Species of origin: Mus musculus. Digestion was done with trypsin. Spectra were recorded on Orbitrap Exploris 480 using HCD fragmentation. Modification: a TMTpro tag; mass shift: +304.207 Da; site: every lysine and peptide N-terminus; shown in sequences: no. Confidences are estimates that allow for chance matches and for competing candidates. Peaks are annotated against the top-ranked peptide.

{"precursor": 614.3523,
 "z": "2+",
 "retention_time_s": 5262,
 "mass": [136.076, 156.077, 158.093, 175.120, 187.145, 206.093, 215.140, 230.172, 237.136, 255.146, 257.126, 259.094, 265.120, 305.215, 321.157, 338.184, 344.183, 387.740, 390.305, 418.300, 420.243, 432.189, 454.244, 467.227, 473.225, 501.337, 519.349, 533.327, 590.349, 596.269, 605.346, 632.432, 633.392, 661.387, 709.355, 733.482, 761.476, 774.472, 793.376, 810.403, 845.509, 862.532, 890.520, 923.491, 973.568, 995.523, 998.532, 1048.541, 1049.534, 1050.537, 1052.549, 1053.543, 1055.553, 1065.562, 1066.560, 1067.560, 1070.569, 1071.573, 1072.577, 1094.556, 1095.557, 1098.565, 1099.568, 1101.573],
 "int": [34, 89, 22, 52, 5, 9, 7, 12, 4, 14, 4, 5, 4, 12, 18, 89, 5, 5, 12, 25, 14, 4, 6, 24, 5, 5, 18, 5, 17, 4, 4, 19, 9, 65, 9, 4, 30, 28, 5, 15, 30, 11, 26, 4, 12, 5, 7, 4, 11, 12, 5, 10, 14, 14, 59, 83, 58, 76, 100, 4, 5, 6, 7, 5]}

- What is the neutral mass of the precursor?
  1226.690 Da, calculated as (m/z − 1.00728) × 2.

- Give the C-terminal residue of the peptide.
  R (arginine).

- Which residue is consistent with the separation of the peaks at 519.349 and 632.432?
  Taking the difference yields 113.083, in agreement with leucine or isoleucine (L/I), residue mass 113.084.

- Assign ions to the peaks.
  [(136.076, "immonium Y"), (158.093, "y_1-NH3"), (175.120, "y_1"), (305.215, "cleaved tag"), (321.157, "y_2-NH3"), (338.184, "y_2"), (344.183, "internal-TLE"), (390.305, "a_1"), (418.300, "b_1"), (467.227, "y_3"), (473.225, "internal-TLEE"), (501.337, "b_2-H2O"), (519.349, "b_2"), (596.269, "y_4"), (605.346, "p-H2O++"), (632.432, "b_3"), (709.355, "y_5"), (733.482, "a_4"), (761.476, "b_4"), (793.376, "y_6-NH3"), (810.403, "y_6"), (890.520, "b_5")]

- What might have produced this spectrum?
  ITLEEYR
Est. probability: 0.99

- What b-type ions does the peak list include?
  b1, b2, b3, b4 and b5.

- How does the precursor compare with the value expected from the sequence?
  That is an error of +5.6 ppm, since the calculated m/z is 614.3488.

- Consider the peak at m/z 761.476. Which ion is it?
  The identity of the m/z 761.476 peak is b_4: the first 4 residues (ITLE), charge 1+.